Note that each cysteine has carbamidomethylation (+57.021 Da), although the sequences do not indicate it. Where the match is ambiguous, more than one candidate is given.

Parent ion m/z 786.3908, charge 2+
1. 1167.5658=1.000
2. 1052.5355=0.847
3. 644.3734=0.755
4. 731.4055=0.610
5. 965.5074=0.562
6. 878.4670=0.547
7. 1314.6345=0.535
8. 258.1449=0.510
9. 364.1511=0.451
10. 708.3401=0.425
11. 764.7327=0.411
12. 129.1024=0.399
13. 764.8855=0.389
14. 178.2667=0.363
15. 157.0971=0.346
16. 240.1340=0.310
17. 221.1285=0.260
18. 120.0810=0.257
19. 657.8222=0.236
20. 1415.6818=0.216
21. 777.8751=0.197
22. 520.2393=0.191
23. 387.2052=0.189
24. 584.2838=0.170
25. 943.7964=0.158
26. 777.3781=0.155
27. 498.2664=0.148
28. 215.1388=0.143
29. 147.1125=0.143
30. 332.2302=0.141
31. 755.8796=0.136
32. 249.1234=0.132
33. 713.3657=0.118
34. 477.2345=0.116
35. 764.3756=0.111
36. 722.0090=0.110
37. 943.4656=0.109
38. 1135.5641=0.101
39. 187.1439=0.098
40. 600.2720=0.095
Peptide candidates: {"[Carbamyl]-LTFDSSFSPNTGKK": 0.80, "none of these": 0.20}
Precursor neutral mass: 1570.767 Da
Annotated peaks: 120.0810 is imm. F | 129.1024 is a1 | 147.1125 is y1 | 157.0971 is b1 | 221.1285 is internal-TF-CO | 240.1340 is b2-H2O | 249.1234 is internal-TF | 258.1449 is b2 | 332.2302 is y3 | 364.1511 is internal-TFD | 387.2052 is b3-H2O | 498.2664 is internal-PNTGK | 520.2393 is b4 | 584.2838 is y11²⁺ | 644.3734 is y6 | 657.8222 is y12²⁺ | 708.3401 is y13²⁺ | 731.4055 is y7 | 777.3781 is p-H2O²⁺ | 777.8751 is p-NH3²⁺ | 878.4670 is y8 | 965.5074 is y9 | 1052.5355 is y10 | 1167.5658 is y11 | 1314.6345 is y12 | 1415.6818 is y13

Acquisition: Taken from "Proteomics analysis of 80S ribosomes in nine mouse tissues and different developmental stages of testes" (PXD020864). Taxonomy: Mus musculus. Sample details: material: kidney; time: adult; extract: 80S ribosome (monosome) proteins. Protease for the digest: trypsin. Fragmentation by HCD; spectra measured on Orbitrap Fusion Lumos.